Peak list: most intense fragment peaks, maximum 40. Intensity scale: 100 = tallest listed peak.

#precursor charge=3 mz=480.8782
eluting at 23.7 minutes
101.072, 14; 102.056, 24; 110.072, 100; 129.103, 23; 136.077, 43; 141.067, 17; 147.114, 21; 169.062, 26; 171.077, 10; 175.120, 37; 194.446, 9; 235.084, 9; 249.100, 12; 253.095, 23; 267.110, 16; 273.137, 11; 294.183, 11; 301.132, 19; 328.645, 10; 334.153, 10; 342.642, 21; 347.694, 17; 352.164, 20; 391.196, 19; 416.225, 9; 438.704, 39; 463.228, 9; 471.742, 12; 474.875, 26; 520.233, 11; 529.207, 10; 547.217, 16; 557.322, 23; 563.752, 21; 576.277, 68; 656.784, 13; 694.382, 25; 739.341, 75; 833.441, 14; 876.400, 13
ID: QGQ(deam)SYHYGQTDR
P(correct): 85%
Competing matches: Q(deam)GQSYHYGQTDR (prob. 15%)
Modified residues: deamidation on Q3 | Calculated mass: 1439.6066 Da | From protein: Repetin (RPTN, Q6XPR3) | Protein's organism: Homo sapiens | Observed mass: 1439.613 Da
Assignments for the first candidate: y1 at 175.12 | y3 at 391.20 | y5 at 576.28 | y6 at 739.34 | y7 at 876.40 | y7++ at 438.70 | y8++ at 520.23 | y9++ at 563.75 | y11++ at 656.78 | b2-NH3 at 169.06 | b5-H2O at 547.22 | b6-H2O++ at 342.64 | a1 at 101.07 | parent-H2O+++ at 474.88 | internal YH-CO at 273.14 | internal YH at 301.13 | imm H at 110.07 | imm Y at 136.08

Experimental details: The sample was obtained from Homo sapiens. Sample details: material: saliva; clinical group: healthy. The proteins underwent trypsin digestion. Precursors were fragmented using HCD.